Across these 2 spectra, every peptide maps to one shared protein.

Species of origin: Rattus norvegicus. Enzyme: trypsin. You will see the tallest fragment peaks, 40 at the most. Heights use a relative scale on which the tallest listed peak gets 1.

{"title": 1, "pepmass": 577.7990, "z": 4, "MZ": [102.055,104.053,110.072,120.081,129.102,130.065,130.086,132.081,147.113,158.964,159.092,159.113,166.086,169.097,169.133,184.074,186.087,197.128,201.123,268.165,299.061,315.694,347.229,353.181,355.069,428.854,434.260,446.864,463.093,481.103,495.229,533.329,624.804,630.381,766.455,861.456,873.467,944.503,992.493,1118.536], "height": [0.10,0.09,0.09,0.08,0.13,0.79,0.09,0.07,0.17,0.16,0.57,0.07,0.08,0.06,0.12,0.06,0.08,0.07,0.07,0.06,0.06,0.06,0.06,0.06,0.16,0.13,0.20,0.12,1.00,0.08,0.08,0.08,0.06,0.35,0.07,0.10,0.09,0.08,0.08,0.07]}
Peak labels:
mz,ion
147.113,y1 +K
347.229,y3 +SL
434.260,y4 +S
533.329,y5 +V
630.381,y6 +P
315.694,y6^2
873.467,y8 +NE
944.503,y9 +A
495.229,b4
861.456,b8
992.493,b9 +M
129.102,y1-H2O
130.086,y1-NH3
268.165,internal PAV
102.055,imm(E)
104.053,imm(M)
110.072,imm(H)
159.092,imm(W)
Proposed sequence: DKNHPAVVMWSVANEPVSSLK (prob. 0.99)

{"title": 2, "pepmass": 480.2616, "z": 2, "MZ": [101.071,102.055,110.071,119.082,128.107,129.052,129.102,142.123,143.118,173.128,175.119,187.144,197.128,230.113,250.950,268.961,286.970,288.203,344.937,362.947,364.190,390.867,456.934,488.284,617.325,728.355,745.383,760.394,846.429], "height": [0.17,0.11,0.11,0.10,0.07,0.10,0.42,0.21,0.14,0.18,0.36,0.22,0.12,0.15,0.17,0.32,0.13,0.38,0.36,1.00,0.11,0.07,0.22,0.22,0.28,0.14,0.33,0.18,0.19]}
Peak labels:
mz,ion
175.119,y1 +R
288.203,y2 +L
488.284,y4 +AE
617.325,y5 +E
745.383,y6 +Q
846.429,y7 +T
728.355,y6-NH3
364.190,y6-H2O^2
197.128,b2-H2O
187.144,a2
101.071,imm(Q)
102.055,imm(E)
Proposed sequence: ITQEAELR (prob. 0.99)

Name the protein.
Beta-glucuronidase (Gusb, P06760).

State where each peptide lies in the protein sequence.
ITQEAELR (86-93), DKNHPAVVMWSVANEPVSSLK (433-453).

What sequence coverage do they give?
4%, that is 29 of 648 residues.